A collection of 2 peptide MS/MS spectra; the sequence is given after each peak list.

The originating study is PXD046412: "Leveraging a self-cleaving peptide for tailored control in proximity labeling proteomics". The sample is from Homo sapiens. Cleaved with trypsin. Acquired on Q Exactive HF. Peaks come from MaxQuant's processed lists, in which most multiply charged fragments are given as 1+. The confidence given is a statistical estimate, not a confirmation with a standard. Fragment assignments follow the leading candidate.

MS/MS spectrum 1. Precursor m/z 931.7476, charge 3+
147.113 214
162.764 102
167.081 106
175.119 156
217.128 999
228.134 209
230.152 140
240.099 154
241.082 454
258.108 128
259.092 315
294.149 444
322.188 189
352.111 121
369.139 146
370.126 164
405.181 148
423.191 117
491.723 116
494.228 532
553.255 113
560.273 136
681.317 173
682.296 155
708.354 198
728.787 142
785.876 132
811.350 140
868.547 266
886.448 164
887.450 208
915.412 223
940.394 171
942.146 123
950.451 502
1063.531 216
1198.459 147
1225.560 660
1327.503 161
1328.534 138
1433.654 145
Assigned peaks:
mz,ion
147.113,y1 +K
294.149,y2 +M[Oxidation]
423.191,y3 +E
494.228,y4 +A
708.354,y6 +TL
230.152,y2-64
405.181,y3-18
681.317,b6-18
811.350,b7-17
940.394,b8-17
728.787,b12-17^2
First choice: QPSKEEEEEEEEEQLNQTLAEM[Oxidation]K
Match confidence: 90%

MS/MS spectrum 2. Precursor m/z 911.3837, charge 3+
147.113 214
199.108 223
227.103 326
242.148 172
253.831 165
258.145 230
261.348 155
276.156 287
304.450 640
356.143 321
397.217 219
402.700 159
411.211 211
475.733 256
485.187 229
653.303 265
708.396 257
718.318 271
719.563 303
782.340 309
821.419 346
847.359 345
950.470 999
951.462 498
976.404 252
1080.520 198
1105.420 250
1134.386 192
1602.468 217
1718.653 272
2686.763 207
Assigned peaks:
mz,ion
147.113,y1 +K
276.156,y2 +E
821.419,b7
411.211,b7^2
950.470,b8 +E
475.733,b8^2
653.303,b11^2 +PEE
782.340,b13^2 +EE
258.145,y2-18
718.318,y6-64
847.359,y7-64
976.404,y8-64
1718.653,y14-64
402.700,b7-17^2
1105.420,b18-17^2
356.143,internal EPE
485.187,internal EPEE
First choice: KAQLENHEPEEEEEEEM[Oxidation]ETEEK
Match confidence: 90%